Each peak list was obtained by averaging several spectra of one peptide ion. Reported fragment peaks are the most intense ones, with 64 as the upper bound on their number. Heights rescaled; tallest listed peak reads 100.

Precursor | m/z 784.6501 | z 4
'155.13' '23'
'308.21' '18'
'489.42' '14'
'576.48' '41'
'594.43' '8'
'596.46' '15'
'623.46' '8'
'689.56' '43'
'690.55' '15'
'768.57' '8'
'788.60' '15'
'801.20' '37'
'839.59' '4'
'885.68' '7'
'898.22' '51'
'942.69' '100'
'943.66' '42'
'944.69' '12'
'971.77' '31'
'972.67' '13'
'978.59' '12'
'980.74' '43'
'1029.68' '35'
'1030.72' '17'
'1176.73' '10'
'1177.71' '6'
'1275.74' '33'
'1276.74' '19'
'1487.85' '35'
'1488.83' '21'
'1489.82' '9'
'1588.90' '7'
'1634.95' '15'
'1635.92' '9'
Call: SHTPTVYVYRPSPDPDFFSPGVLSAALSK
Estimated probability: 90%
Molecular formula: C145H215N35O43; Theoretical neutral mass: 3134.5713 Da; Backbone bonds with an ion: 10 of 28; Order not fixed by the main ion series: S1-V6, Y7-V8, Y9-D14, P15-F17, P20-G21, A25-K29
Labelled peaks: b3-H2O 308.21 | y5 489.42 | y6 576.48 | b6 623.46 | y7 689.56 | y7 isotope 690.55 | y15++ 768.57 | y8 788.60 | b14++ 801.20 | b8 885.68 | b16-H2O++ 898.22 | y10 942.69 | y10 isotope 943.66 | b17++ 980.74 | y11 1029.68 | y11 isotope 1030.72 | y12 1176.73 | y12 isotope 1177.71

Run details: Sample: Zea mays. Fragmentation | HCD. Fragment m/z values are accurate only to about 0.5.